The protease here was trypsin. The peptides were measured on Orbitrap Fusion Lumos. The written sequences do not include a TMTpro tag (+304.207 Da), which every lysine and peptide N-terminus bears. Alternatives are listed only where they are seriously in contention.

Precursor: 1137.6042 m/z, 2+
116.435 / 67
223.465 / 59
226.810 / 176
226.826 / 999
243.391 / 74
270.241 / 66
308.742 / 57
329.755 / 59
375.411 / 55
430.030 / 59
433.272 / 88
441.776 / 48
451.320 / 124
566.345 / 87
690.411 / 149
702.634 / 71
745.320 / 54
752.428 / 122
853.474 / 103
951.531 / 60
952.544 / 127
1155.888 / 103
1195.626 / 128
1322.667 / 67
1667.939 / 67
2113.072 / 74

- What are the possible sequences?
  QTGVYVQDQAQWDK (confidence 99%)

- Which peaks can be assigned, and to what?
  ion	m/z
y1+	451.320
y2+	566.345
y3+	752.428
y5+	951.531
y8+	1322.667
b1+	433.272
b4+	690.411
b5+	853.474
b6+	952.544
b8+	1195.626

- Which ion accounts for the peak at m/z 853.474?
  m/z 853.474: b5+, the first 5 residues (QTGVY), charge 1+.

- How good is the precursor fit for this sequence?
  We calculate m/z 1137.6041, so the error is 0.0 ppm.